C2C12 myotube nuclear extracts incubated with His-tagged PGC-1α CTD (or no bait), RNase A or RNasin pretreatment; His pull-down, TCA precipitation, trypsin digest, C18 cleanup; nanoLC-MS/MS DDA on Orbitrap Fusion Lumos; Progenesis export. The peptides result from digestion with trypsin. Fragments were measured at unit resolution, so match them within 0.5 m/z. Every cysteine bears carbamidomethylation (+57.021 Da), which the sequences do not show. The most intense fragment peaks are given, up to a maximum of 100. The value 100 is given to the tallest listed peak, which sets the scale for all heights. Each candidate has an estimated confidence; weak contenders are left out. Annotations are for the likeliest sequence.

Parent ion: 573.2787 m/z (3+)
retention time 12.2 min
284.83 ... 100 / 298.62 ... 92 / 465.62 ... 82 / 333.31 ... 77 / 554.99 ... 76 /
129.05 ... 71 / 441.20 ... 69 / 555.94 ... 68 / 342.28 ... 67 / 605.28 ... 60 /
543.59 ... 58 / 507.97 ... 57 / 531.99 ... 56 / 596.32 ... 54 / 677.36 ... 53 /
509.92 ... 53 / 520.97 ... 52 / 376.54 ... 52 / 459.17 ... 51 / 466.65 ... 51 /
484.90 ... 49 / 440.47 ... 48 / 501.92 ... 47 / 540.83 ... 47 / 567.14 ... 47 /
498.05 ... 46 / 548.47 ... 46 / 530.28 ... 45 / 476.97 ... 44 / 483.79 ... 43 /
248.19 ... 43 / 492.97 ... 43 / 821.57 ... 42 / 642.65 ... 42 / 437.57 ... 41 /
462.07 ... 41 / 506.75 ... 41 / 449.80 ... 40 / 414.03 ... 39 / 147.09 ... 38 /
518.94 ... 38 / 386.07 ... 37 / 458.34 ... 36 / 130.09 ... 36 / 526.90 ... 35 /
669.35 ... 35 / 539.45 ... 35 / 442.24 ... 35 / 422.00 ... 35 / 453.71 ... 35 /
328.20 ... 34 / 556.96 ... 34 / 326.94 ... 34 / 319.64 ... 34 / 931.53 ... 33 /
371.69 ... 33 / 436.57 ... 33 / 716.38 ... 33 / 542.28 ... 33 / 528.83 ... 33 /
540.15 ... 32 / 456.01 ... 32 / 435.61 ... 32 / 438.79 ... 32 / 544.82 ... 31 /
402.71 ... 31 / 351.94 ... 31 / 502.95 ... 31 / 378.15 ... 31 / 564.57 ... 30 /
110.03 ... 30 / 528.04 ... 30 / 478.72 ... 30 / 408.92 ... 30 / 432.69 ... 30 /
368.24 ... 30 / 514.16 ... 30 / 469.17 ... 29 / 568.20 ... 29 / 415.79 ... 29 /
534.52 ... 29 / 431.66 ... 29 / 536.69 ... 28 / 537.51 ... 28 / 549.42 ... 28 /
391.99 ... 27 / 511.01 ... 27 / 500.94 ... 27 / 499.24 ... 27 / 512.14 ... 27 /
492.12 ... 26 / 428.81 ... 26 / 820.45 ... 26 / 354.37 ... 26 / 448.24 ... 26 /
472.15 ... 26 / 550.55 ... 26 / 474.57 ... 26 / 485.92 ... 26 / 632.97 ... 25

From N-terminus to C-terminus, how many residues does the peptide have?
The peptide is 18 residues long.

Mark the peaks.
110.03	imm(H)
147.09	y1
248.19	y2
449.80	b9++ or y14+++
459.17	b5
474.57	y10++
478.72	y15+++
596.32	b6
605.28	y7
642.65	b14++
820.45	y9

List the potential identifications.
GRASSHSSQSQGGGSVTK
Match confidence: confident
Also possible: n/a

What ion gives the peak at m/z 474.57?
The peak at m/z 474.57 is y10++: the last 10 residues (QSQGGGSVTK), charge 2+.

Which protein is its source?
Prelamin-A/C (Lmna, P48678), residues 400 to 417.

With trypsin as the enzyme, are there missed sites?
1, located after R2.

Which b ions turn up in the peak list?
b5, b6 and b14.